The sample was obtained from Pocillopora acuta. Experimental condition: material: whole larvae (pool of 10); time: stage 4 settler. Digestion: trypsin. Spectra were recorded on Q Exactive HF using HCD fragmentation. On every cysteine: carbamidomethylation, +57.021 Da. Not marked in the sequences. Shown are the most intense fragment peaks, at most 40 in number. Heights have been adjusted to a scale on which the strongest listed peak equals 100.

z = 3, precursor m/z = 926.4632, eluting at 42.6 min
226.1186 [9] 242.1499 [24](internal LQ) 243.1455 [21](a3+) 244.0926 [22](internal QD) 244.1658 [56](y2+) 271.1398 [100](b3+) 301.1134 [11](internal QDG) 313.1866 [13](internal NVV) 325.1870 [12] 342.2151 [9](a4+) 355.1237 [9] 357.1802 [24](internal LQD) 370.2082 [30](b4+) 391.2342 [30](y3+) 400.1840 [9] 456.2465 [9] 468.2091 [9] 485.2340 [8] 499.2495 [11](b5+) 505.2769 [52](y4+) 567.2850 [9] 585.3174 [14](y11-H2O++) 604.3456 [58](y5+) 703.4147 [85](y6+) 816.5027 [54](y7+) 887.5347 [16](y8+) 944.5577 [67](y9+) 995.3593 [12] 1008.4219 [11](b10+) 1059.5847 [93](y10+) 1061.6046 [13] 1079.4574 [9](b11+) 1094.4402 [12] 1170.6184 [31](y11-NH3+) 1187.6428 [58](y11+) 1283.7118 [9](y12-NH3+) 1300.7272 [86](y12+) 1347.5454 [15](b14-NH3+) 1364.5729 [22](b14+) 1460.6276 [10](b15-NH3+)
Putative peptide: GNVVEDSSGYANNGILQDGAIVVNFPK (99%)
PTMs: none
Chemical formula: C121H189N33O42
Precursor mass error: +0.4 ppm
Explained intensity: 91%
Backbone bonds with an ion: 17 of 26
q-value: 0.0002
Observed mass: 2776.368 Da
Order not fixed by the main ion series: G1-V3, D6-Y10, N12-G14, P26-K27